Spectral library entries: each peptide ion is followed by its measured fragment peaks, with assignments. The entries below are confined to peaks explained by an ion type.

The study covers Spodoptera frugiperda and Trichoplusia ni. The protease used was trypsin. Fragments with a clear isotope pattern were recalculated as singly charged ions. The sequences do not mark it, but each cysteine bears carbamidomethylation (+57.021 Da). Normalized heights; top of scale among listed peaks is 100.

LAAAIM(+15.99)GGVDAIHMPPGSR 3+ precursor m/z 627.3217
110.072 23 imm H
115.087 5 internal-AA-CO
143.082 8 internal-AA
157.134 39 a2
175.119 8 y1
185.129 59 b2
205.064 6 internal-M(+15.99)G
214.119 13 internal-AAA
233.132 31 internal-IM(+15.99)-CO
256.166 53 b3
261.127 22 internal-IM(+15.99)
299.208 16 a4
327.203 27 b4
416.226 10 y4
495.267 4 y5-H2O
496.253 8 y5-NH3
513.279 100 y5
644.318 26 y6
781.377 46 y7
894.461 7 y8
965.495 8 y9
1080.524 9 y10
1236.612 5 y12
1293.639 24 y13
1376.675 17 y14-CH4SO
1440.669 15 y14
1489.753 5 y15-CH4SO
Chance of being right: 0.99

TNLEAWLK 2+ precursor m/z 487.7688
129.102 34 y1-H2O
130.086 32 y1-NH3
147.113 52 y1
159.092 59 imm W
188.103 13 a2
198.087 11 b2-H2O
199.071 22 b2-NH3
200.139 15 internal-NL-CO
215.139 8 internal-LE-CO
216.098 100 b2
228.134 9 internal-NL
230.129 11 internal-AW-CO
242.186 9 y2-H2O
243.133 19 internal-LE
258.124 49 internal-AW
260.197 66 y2
272.176 14 internal-WL-CO
300.171 7 internal-WL
312.153 6 b3-NH3
314.171 29 internal-LEA
329.182 5 b3
357.176 6 internal-NLE
369.154 12 internal-EAW-H2O
371.207 9 internal-AWL
387.166 24 internal-EAW
428.212 5 internal-NLEA
441.197 5 b4-NH3
446.276 30 y3
500.250 17 internal-LEAW
517.313 63 y4
628.345 14 y5-H2O
646.355 42 y5
759.439 38 y6
856.455 13 y7-NH3
873.484 7 y7
Chance of being right: 0.99

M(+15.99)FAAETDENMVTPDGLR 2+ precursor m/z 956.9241
115.087 3 internal-AA-CO
120.081 6 imm F
143.081 4 internal-AA
158.095 6 y1-NH3
175.119 24 y1
201.087 4 internal-AE
213.086 3 internal-PD
219.113 3 internal-FA
231.113 16 b2-CH4SO
267.116 58 a2
270.108 3 internal-PDG
290.150 4 internal-FAA
295.111 75 b2
302.150 30 b3-CH4SO
345.224 100 y3
348.135 5 b3-H2O
366.148 86 b3
373.186 7 b4-CH4SO
383.193 2 internal-PDGL
437.185 11 b4
443.229 3 y4-NH3
460.252 3 y4
502.231 4 b5-CH4SO
538.231 2 a5
540.280 9 y5-NH3
557.304 58 y5
566.227 4 b5
641.329 4 y6-NH3
658.351 46 y6
757.420 21 y7
888.462 14 y8
985.476 5 y9-NH3
1002.503 18 y9
1113.535 7 y10-H2O
1131.547 24 y10
1246.572 22 y11
1347.620 39 y12
1458.656 7 y13-H2O
1476.662 23 y13
1529.690 4 y14-H2O
1547.704 34 y14
1618.737 14 y15
Chance of being right: 0.99

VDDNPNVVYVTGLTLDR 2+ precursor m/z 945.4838
136.076 7 imm Y
171.113 3 internal-GL
175.119 44 y1
184.108 5 internal-NP-CO
187.108 7 a2
202.081 4 internal-DN-CO
212.103 36 internal-NP
215.103 12 b2
230.077 7 internal-DN
290.146 4 y2
311.172 33 internal-PNV
330.129 8 b3
345.104 8 internal-DDN
403.233 4 y3
410.239 11 internal-PNVV
444.172 9 b4
504.277 9 y4
524.200 4 b5-NH3
541.227 4 b5
638.240 15 b6-NH3
655.266 8 b6
674.383 17 y6
737.312 10 b7-NH3
754.336 7 b7
775.431 34 y7
874.500 35 y8
1037.563 100 y9
1136.632 94 y10
1235.698 24 y11
1349.746 14 y12
1446.794 37 y13
Chance of being right: 0.99

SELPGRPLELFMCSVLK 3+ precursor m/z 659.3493
120.081 67 imm F
129.102 38 y1-H2O
130.086 22 y1-NH3
133.043 8 imm C(cam)
147.113 40 y1
183.150 7 internal-LP-CO
185.165 8 internal-VL-CO
189.087 55 a2
211.145 5 internal-LP
213.161 3 internal-VL
215.139 6 y4-NH3++
217.082 100 b2
233.165 9 internal-LF-CO
242.186 3 y2-H2O
243.134 8 internal-EL
260.197 21 y2
261.160 7 internal-LF
311.182 11 internal-PGR
330.166 9 b3
606.327 7 y5
650.363 10 internal-PGRPLE
737.373 5 y6
884.437 5 y7
979.514 3 b9
1646.876 76 y14
1759.959 11 y15
Chance of being right: 0.99